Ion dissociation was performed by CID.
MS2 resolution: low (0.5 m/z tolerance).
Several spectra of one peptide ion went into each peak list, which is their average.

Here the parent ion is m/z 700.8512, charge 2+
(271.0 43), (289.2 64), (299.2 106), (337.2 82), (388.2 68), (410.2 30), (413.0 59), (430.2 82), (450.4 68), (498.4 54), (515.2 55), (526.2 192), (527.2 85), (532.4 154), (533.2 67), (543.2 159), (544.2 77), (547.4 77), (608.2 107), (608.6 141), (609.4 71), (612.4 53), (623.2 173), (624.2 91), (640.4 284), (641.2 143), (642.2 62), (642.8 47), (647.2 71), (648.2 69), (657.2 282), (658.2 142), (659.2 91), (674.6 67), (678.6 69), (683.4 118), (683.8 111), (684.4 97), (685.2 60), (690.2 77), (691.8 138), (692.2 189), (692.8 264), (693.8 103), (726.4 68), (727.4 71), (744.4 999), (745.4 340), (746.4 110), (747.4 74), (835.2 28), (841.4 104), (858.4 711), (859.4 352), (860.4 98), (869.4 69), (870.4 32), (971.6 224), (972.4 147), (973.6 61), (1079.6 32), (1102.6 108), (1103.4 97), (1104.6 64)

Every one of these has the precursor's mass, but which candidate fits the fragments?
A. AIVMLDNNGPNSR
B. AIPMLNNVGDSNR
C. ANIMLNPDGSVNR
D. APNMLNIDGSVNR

Option: C; peptide: ANIMLNPDGSVNR. How many b and y ions match? 1 for A, 6 for B, 14 for C and 7 for D.

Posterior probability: 99%
Marked peaks: 744.4 y7 | 858.4 y8 | 859.4 y8 13C | 745.4 y7 13C | 640.4 b6-NH3 | 657.2 b6 | 971.6 y9 | 526.2 b5-NH3 | 692.2 p-H2O++ | 543.2 b5 | 532.4 y5 | 972.4 y9 13C | 658.2 b6 13C | 608.6 y11++ | 1102.6 y10 | 299.2 b3 | 841.4 y8-NH3 or a8 | 527.2 b5-NH3 13C | 430.2 b4 | 544.2 b5 13C | 647.2 y6 | 727.4 y7-NH3 | 869.4 b8 | 388.2 y3 | 289.2 y2 | 870.4 b8 13C